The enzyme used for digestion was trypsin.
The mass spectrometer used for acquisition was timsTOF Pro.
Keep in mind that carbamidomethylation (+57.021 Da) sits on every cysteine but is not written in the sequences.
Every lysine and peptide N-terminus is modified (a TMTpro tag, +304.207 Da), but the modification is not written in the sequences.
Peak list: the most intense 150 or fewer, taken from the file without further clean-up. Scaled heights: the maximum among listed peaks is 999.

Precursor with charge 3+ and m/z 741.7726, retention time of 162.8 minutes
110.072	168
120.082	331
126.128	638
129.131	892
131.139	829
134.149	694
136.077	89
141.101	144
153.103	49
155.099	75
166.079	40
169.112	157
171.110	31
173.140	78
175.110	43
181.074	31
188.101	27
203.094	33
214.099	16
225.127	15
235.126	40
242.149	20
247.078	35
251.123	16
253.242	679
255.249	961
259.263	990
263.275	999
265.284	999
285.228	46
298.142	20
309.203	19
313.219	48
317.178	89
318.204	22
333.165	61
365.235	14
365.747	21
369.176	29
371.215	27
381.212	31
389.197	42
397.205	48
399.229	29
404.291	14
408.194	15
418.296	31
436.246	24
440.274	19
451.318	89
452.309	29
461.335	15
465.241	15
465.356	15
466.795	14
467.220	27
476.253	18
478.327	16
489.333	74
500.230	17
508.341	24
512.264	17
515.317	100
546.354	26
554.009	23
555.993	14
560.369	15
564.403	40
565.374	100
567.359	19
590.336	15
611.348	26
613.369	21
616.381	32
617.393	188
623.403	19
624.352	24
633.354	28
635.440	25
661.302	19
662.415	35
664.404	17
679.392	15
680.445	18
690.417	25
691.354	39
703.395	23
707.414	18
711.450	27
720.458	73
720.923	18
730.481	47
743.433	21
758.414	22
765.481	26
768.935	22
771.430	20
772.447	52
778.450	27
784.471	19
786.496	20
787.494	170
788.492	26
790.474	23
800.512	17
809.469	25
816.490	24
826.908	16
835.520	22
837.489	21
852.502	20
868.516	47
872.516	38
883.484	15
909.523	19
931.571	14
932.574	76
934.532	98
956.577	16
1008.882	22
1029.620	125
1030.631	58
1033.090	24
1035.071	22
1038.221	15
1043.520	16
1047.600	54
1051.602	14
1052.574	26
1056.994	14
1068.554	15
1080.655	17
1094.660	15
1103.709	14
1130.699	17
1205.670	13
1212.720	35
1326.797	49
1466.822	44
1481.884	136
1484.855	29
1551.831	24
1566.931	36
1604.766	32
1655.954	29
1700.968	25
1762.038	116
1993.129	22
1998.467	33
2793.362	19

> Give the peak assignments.
mz,ion
451.318,y1 +K
564.403,y2 +L
635.440,y3 +A
835.520,y5 +AE
932.574,y6 +P
466.795,y6(2+)
1029.620,y7 +P
515.317,y7(2+)
489.333,b2 +AL
617.393,b3 +Q
730.481,b4 +L
787.494,b5 +G
934.532,b6 +M[Oxidation]
461.335,a2
120.082,imm F
126.128,reporter ion
129.131,reporter ion
131.139,reporter ion
134.149,reporter ion
788.492,b5 isotope
1030.631,y7 isotope

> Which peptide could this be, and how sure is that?
ALQLGM[Oxidation]LFPPAEALK
Confidence: 98%
Also possible: -

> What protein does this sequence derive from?
Enoyl-CoA delta isomerase 1, mitochondrial (LOC100773350, A0A9J7GAQ3), residues 192 to 206; the same sequence is also encoded elsewhere (other genes: 3).

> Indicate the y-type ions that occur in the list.
y1, y2, y3, y5, y6 and y7.

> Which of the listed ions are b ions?
b2, b3, b4, b5 and b6.